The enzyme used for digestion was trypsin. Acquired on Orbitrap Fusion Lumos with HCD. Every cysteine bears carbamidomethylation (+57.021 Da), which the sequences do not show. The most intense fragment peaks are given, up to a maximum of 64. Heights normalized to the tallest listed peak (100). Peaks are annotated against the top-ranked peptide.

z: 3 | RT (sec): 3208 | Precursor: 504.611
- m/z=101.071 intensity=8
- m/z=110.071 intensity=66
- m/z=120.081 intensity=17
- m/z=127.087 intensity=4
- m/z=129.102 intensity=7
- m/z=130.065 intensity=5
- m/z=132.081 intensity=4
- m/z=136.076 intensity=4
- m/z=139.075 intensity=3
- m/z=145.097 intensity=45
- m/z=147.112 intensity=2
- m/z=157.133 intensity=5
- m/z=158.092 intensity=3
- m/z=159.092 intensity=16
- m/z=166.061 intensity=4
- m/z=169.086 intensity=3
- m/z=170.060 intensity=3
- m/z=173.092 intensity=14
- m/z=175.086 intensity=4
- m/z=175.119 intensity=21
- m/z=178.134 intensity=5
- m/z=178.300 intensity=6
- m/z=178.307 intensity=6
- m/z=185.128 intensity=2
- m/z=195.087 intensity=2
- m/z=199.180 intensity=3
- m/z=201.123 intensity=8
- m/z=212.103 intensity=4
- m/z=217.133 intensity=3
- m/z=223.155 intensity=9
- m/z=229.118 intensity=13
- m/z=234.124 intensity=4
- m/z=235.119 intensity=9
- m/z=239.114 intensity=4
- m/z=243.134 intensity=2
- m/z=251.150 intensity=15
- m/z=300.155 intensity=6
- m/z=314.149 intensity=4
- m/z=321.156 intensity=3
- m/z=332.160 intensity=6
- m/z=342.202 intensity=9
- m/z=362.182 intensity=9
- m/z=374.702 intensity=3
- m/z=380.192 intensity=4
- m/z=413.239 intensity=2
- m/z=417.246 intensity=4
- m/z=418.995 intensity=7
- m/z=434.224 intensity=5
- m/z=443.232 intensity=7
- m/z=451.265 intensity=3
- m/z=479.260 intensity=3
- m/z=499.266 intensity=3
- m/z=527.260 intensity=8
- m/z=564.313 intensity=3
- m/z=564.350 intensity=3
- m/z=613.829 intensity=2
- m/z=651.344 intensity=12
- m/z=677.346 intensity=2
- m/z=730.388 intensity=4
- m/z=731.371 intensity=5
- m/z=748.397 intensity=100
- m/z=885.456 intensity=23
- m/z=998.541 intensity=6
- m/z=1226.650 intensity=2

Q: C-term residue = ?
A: Residue: arginine (R).

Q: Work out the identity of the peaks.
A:
* 175.119 = y1
* 417.246 = y3
* 564.313 = y4
* 651.344 = y5
* 748.397 = y6
* 374.702 = y6^2+
* 885.456 = y7
* 443.232 = y7^2+
* 998.541 = y8
* 1226.650 = y10
* 613.829 = y10^2+
* 173.092 = b2
* 158.092 = y1-NH3
* 730.388 = y6-H2O
* 731.371 = y6-NH3
* 434.224 = y7-H2O^2+
* 145.097 = a2
* 157.133 = int AI-CO
* 185.128 = int AI
* 201.123 = int ID-CO
* 223.155 = int LH-CO
* 229.118 = int ID
* 235.119 = int HP
* 243.134 = int LE
* 251.150 = int LH
* 300.155 = int AID
* 314.149 = int PSF-H2O
* 332.160 = int PSF
* 342.202 = int IDL
* 413.239 = int AIDL
* 479.260 = int DLLH
* 110.071 = imm. H
* 120.081 = imm. F

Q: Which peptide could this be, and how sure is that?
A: TAIDLLHPSFLER - 0.99

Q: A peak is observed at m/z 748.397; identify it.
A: The m/z 748.397 peak is y6, meaning the last 6 residues (PSFLER), charge 1+.

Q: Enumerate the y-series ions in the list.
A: y1, y3, y4, y5, y6, y7, y8 and y10.

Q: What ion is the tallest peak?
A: The annotation at m/z 748.397 is y6, which stands for the last 6 residues (PSFLER), charge 1+.

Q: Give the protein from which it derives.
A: Glutathione S-transferase kappa (O3P69_016618, A0AAW0SYR2), residues 90 to 102.